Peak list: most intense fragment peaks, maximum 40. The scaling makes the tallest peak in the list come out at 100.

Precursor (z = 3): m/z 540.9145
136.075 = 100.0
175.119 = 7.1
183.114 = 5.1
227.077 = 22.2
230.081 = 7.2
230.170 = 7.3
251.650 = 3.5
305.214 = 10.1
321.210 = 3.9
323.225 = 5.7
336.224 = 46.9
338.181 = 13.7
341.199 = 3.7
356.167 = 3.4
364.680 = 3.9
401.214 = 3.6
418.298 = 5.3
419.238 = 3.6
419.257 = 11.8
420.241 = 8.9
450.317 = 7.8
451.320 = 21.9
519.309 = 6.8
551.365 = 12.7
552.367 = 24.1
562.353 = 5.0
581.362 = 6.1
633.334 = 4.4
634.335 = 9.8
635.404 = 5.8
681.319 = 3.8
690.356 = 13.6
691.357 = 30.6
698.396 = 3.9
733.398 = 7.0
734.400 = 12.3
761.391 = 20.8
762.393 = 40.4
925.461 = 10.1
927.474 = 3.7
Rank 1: (tmtpro)-NMQDM(ox)VEDYR (0.65); or (tmtpro)-NM(ox)QDMVEDYR (0.25)
The peaks do not settle the modification site.
Labelled peaks, taking the likeliest candidate:
136.075 → imm(Y)
338.181 → y2
419.257 → b1
305.214 → tag ion
175.119 → y1
681.319 → y5

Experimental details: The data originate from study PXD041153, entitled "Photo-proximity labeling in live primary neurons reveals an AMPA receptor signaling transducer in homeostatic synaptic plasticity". Organism of origin: Rattus norvegicus. Proteolytic enzyme: trypsin. The mass spectrometer was Orbitrap Exploris 480. Note that fragments of known charge are reported as if singly charged.